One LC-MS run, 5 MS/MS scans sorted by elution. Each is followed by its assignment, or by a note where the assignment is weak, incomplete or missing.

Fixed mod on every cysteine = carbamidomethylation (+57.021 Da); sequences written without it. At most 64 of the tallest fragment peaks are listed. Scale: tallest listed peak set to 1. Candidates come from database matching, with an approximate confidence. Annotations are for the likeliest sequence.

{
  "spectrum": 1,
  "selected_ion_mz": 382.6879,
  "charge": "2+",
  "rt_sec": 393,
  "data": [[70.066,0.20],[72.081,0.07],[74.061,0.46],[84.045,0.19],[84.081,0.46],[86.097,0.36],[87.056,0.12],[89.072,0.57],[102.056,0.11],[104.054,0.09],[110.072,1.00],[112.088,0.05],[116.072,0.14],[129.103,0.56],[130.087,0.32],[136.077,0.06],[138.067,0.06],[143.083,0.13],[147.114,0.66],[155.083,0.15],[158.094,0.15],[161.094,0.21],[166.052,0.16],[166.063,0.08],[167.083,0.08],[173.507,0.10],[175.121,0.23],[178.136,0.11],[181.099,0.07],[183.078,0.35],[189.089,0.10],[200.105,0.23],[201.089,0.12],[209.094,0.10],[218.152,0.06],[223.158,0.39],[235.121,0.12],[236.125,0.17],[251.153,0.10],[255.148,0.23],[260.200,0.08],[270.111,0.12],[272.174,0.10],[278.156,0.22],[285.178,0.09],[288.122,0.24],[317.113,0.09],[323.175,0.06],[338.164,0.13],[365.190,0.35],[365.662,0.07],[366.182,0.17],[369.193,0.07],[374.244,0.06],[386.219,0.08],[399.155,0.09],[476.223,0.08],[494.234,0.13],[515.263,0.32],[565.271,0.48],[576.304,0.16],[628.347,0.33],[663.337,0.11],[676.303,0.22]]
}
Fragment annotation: 147.114: y1 | 278.156: y2 | 365.190: y3 | 494.234: y4 | 565.271: y5 | 200.105: b2 | 129.103: y1-H2O | 130.087: y1-NH3 | 476.223: y4-H2O | 676.303: y6-NH3 | 338.164: y6-H2O++ | 183.078: b2-NH3 | 270.111: internal-AES-H2O | 288.122: internal-AES | 84.045: Imm-E-H2O | 84.081: Imm-K-NH3 | 102.056: Imm-E | 104.054: Imm-M
Candidate peptides:
1) AQAESMK [firm]

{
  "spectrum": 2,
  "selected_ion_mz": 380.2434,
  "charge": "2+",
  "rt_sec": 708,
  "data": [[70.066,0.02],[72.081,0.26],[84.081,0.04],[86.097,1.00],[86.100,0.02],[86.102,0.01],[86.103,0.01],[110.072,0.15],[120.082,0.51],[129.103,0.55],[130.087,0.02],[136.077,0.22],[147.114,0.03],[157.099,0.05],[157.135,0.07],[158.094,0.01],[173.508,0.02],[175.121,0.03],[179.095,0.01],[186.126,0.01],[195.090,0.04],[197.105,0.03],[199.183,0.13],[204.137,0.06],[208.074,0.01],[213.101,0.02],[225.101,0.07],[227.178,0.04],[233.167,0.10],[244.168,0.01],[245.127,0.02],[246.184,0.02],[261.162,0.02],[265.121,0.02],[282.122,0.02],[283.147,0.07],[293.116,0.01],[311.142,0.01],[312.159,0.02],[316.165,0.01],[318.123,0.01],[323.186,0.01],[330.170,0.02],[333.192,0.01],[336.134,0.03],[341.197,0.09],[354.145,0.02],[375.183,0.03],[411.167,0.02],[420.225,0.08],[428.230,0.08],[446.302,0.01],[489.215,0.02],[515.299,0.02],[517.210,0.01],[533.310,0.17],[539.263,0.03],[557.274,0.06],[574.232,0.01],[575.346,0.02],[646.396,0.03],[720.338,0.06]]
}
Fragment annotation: 175.121: y1 | 333.192: y3 | 420.225: y4 | 533.310: y5 | 646.396: y6 | 227.178: b2 | 158.094: y1-NH3 | 245.127: y2-NH3 | 316.165: y3-NH3 | 515.299: y5-H2O | 199.183: a2 | 86.097: Imm-L/I
Candidate peptides:
1) LLLSASR [good]

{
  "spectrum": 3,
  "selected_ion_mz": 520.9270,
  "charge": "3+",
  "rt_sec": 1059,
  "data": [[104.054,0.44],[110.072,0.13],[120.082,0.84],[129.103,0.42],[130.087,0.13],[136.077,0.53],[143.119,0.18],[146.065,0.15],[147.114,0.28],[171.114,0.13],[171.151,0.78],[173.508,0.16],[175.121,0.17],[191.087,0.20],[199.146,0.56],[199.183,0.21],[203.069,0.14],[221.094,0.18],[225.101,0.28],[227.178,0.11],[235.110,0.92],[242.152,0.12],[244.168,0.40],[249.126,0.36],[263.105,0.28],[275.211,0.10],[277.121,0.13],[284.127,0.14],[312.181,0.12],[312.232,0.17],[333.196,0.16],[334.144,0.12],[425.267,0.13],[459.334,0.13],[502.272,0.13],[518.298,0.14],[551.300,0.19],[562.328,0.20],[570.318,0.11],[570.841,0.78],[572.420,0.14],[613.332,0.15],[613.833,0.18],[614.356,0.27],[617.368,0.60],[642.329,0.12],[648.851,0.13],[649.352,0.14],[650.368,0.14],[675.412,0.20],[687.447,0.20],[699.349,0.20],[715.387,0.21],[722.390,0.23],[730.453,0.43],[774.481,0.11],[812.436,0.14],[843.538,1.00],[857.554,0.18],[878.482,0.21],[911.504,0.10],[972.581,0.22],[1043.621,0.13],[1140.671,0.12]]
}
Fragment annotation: 147.114: y1 | 333.196: y2 | 642.329: y11++ | 277.121: b2 | 334.144: b3 | 129.103: y1-H2O | 130.087: y1-NH3 | 249.126: a2 | 110.072: Imm-H | 120.082: Imm-F
Candidate peptides:
1) FEGIAIQSHEDWK at M+1 [tentative]

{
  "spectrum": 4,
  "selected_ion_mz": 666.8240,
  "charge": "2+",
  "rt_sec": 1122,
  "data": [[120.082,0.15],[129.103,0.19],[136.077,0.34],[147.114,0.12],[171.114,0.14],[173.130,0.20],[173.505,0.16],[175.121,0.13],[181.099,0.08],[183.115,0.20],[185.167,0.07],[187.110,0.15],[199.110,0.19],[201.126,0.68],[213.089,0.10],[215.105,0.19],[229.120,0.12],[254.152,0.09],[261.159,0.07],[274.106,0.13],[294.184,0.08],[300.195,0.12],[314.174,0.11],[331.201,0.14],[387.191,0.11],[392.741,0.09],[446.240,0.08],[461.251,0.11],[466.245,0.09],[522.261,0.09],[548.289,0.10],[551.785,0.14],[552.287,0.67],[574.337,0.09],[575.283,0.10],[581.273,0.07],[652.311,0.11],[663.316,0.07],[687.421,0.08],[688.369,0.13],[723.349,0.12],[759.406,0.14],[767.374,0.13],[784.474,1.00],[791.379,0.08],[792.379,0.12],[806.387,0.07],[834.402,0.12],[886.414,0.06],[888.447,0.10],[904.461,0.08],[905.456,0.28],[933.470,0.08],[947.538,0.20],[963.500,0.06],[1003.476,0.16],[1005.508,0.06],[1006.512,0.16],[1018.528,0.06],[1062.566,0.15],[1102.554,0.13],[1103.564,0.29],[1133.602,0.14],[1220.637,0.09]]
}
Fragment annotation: 175.121: y1 | 446.240: y4 | 575.283: y5 | 688.369: y6 | 759.406: y7 | 888.447: y8 | 1003.476: y9 | 1102.554: y10 | 213.089: b2-H2O
Candidate peptides:
1) ETVDEALEAAER [good]

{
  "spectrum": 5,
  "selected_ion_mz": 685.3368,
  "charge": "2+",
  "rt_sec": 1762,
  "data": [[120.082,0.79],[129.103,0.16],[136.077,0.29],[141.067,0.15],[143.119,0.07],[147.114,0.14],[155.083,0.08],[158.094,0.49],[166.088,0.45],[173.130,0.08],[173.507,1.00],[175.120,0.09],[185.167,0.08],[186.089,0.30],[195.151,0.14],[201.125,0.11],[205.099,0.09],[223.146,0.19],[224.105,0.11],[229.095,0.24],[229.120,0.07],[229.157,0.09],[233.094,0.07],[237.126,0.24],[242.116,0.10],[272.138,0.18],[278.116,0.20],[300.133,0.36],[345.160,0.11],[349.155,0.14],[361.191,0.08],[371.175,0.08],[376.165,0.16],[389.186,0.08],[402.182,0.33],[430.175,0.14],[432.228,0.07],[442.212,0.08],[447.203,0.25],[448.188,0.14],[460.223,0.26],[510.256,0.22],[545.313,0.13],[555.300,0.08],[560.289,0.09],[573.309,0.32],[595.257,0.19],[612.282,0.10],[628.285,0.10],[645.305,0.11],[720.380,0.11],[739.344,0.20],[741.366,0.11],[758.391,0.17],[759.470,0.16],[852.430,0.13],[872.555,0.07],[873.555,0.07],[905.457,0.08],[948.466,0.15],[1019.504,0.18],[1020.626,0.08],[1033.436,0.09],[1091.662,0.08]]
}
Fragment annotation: 166.088: y1 | 237.126: y2 | 612.282: y6 | 186.089: b2 | 645.305: b7 | 758.391: b8 | 905.457: b9 | 1019.504: b11 | 448.188: y5-NH3 | 595.257: y6-NH3 | 628.285: b7-NH3 | 741.366: b8-NH3 | 158.094: a2 | 224.105: internal-PGS-H2O | 229.095: internal-GGN | 242.116: internal-PGS | 300.133: internal-GGNA | 376.165: internal-FGGN | 389.186: internal-PGSF | 460.223: internal-PGSFA | 573.309: internal-PGSFAL | 120.082: Imm-F
Candidate peptides:
1) NAPGSFALFGGNAF [firm]

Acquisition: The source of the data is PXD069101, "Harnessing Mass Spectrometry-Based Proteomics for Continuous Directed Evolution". The sample derives from Saccharomyces cerevisiae. Yeast OrthoRep populations carrying the Arabidopsis methionine synthases AtMS1 or AtMS2 were continuously evolved under rising selenomethionine in methionine-free medium. Label-free untargeted proteomics compared evolved with unevolved (starter) populations of each enzyme to assess target enzyme abundance and host methionine metabolic adaptation. Protease for the digest: trypsin. Ions fragmented via HCD.